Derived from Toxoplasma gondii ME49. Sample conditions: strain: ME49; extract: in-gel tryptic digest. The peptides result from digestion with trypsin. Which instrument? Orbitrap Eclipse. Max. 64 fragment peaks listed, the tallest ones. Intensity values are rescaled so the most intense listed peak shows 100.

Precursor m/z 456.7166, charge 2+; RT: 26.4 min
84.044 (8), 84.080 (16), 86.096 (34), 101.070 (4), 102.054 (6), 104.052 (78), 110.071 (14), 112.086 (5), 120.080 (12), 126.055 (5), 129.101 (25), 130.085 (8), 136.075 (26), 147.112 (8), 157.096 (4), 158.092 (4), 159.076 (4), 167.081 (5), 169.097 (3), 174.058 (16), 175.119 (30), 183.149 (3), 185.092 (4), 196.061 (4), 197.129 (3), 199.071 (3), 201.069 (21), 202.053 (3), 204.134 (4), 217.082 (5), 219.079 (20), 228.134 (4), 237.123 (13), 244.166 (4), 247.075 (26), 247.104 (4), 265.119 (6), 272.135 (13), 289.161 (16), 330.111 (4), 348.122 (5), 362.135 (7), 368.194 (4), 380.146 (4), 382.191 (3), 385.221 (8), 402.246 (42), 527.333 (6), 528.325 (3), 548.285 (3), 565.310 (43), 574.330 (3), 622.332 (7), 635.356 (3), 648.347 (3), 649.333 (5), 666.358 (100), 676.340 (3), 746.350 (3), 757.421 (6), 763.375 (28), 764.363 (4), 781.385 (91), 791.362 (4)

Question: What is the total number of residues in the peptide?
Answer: A total of 7 residues.

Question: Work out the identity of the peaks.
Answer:
y1 +R: 175.119
y2 +N: 289.161
y3 +L: 402.246
y4 +Y: 565.310
y5 +T: 666.358
y6 +D: 781.385
b2 +MD: 247.075
b3 +T: 348.122
y1-NH3: 158.092
y2-NH3: 272.135
y3-NH3: 385.221
y4-NH3: 548.285
y5-H2O: 648.347
y5-NH3: 649.333
y6-H2O: 763.375
y6-NH3: 764.363
y6-H2O++: 382.191
b3-H2O: 330.111
a2: 219.079
DT-H2O internal: 199.071
DT internal: 217.082
LN internal: 228.134
TY-CO internal: 237.123
TY internal: 265.119
DTY-H2O internal: 362.135
DTY internal: 380.146
imm. L/I: 86.096
imm. M: 104.052
imm. R-NH3: 112.086
imm. Y: 136.075

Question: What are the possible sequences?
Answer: MDTYLNR (0.99)

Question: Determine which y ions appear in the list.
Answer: y1, y2, y3, y4, y5 and y6.

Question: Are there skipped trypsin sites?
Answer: Missed sites: 0.

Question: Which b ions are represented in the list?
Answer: b2 and b3.

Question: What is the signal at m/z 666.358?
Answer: m/z 666.358 is y5: the last 5 residues (TYLNR), charge 1+.